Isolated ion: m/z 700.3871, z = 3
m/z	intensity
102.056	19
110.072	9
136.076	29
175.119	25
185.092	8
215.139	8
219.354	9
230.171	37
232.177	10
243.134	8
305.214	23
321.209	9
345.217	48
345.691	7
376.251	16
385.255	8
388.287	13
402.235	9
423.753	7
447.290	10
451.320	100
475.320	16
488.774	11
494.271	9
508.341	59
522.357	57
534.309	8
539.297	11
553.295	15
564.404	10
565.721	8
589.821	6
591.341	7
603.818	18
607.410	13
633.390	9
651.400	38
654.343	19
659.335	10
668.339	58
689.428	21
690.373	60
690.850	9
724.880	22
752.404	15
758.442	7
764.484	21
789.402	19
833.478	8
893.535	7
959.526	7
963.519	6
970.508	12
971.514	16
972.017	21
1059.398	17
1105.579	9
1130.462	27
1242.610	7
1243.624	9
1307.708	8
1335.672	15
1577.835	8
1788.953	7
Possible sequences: {"[TMTpro]-RLDTGEETELEAK[TMTpro]": 0.99}
Modifications: a TMTpro tag on the N-terminus and a TMTpro tag on K13 | Elemental formula: C77[13C]14H153N19[15N]4O32 | Monoisotopic mass: 2098.1403 Da | Intensity explained: 46% | Cleavages seen: 8 of 12 | Order not shown by the fragments: R1-D3, T4-E6
Fragment matches:
102.056	19	imm E
110.072	9	n/a
136.076	29	n/a
175.119	25	n/a
185.092	8	n/a
215.139	8	int(EL-CO)
219.354	9	n/a
230.171	37	n/a
232.177	10	n/a
243.134	8	int(EL)
305.214	23	cleaved tag
321.209	9	n/a
345.217	48	b(3)++
345.691	7	n/a
376.251	16	n/a
385.255	8	n/a
388.287	13	n/a
402.235	9	n/a
423.753	7	n/a
447.290	10	n/a
451.320	100	y(1)
475.320	16	n/a
488.774	11	b(6)++
494.271	9	n/a
508.341	59	n/a
522.357	57	y(2)
534.309	8	n/a
539.297	11	n/a
553.295	15	b(7)++
564.404	10	n/a
565.721	8	n/a
589.821	6	n/a
591.341	7	n/a
603.818	18	b(8)++
607.410	13	n/a
633.390	9	y(3)-H2O
651.400	38	y(3)
654.343	19	n/a
659.335	10	b(9)-H2O++
668.339	58	b(9)++
689.428	21	b(3)
690.373	60	n/a
690.850	9	n/a
724.880	22	b(10)++
752.404	15	n/a
758.442	7	n/a
764.484	21	y(4)
789.402	19	b(11)++
833.478	8	n/a
893.535	7	n/a
959.526	7	n/a
963.519	6	n/a
970.508	12	n/a
971.514	16	n/a
972.017	21	n/a
1059.398	17	n/a
1105.579	9	b(7)
1130.462	27	n/a
1242.610	7	n/a
1243.624	9	n/a
1307.708	8	n/a
1335.672	15	b(9)
1577.835	8	n/a
1788.953	7	n/a

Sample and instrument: Sampled organism(s): Arabidopsis thaliana. Recorded for this sample: material: seedlings; medium: MS solid medium. Digestion enzyme: trypsin. These are HCD spectra acquired on Q Exactive HF.